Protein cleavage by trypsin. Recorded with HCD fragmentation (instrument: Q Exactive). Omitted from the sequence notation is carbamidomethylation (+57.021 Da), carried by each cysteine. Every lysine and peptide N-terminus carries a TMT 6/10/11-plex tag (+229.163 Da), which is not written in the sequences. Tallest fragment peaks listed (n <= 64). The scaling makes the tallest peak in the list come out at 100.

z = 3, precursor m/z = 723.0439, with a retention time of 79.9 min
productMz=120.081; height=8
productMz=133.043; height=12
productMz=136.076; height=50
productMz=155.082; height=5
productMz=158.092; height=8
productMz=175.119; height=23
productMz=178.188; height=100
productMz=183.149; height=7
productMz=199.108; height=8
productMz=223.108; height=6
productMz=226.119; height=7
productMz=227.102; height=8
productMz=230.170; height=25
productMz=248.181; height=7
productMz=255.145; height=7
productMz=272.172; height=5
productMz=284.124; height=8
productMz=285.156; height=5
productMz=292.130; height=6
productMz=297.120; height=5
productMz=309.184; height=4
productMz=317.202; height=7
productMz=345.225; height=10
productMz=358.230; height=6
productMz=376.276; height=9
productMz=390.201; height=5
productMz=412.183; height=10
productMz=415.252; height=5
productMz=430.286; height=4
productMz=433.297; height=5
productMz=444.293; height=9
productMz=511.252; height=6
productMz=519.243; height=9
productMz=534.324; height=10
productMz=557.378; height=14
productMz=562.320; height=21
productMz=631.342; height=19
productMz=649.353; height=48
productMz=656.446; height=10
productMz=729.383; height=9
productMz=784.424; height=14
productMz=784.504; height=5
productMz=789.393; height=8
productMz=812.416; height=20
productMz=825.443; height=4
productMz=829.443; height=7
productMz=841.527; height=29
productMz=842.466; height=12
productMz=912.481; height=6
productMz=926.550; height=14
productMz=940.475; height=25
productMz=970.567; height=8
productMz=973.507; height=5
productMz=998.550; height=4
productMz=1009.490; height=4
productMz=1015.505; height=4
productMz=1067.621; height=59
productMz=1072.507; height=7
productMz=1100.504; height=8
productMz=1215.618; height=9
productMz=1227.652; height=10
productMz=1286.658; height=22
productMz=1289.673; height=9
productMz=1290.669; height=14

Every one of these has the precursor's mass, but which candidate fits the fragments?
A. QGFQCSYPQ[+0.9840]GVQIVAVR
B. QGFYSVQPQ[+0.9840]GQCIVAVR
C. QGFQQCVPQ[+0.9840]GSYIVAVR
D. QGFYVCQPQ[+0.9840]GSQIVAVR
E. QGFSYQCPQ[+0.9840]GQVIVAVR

Answer: E
b and y ion matches: 13 for A, 8 for B, 7 for C, 7 for D and 17 for E.

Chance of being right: 99%
Assignments:
immonium F 120.081
immonium C(cam) 133.043
immonium Y 136.076
y1-NH3 158.092
y1 175.119
int(PQ[+0.9840]-CO) 199.108
int(PQ[+0.9840]) 227.102
tag ion 230.170
int(PQ[+0.9840]G) 284.124
int(GQV) 285.156
int(YQ) 292.130
y3 345.225
b1 358.230
int(PQ[+0.9840]GQ) 412.183
b2 415.252
y4 444.293
int(PQ[+0.9840]GQV) 511.252
y5 557.378
b3 562.320
b4-H2O 631.342
b4 649.353
y6 656.446
a5 784.424
y7 784.504
b5 812.416
y8 841.527
a6 912.481
b6 940.475
y9 970.567
y10 1067.621
a7 1072.507
b7 1100.504
y11 1227.652